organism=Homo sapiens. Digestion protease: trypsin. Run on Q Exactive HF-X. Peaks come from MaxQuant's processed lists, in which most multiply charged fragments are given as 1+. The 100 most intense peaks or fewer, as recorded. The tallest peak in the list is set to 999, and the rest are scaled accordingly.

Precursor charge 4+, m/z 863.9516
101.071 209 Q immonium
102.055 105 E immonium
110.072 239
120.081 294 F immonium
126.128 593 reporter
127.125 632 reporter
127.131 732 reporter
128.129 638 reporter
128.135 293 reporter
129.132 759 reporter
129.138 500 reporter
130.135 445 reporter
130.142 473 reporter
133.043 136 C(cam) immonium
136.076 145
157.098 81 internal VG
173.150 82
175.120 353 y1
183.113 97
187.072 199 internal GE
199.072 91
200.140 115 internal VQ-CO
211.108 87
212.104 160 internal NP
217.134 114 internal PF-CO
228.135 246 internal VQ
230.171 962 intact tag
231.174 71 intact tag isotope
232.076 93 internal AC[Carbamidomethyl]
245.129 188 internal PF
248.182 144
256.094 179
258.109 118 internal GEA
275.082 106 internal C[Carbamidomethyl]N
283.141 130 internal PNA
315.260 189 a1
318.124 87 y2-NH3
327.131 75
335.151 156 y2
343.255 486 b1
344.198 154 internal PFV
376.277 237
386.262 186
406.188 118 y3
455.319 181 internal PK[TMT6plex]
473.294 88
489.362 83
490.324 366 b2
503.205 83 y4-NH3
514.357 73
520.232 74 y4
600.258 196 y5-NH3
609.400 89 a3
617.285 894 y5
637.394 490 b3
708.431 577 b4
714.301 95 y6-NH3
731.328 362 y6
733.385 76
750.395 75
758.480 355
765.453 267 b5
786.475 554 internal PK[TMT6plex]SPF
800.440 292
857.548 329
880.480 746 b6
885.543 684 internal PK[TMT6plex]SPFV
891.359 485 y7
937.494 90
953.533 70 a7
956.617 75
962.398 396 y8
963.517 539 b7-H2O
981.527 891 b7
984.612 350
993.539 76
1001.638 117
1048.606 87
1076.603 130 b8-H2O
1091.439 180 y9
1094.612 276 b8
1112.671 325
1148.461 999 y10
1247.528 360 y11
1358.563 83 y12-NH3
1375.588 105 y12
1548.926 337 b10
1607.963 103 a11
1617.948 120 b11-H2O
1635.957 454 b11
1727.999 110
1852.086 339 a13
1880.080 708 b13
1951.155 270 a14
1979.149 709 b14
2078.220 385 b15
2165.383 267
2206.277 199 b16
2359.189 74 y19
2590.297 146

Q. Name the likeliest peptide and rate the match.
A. [TMT6plex]-IFFAGDTIPK[TMT6plex]SPFVVQVGEAC[Carbamidomethyl]NPNAC[Carbamidomethyl]R
Confidence: 99%

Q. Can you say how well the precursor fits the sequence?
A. The mass error is -0.4 ppm, as the calculated m/z is 863.9519.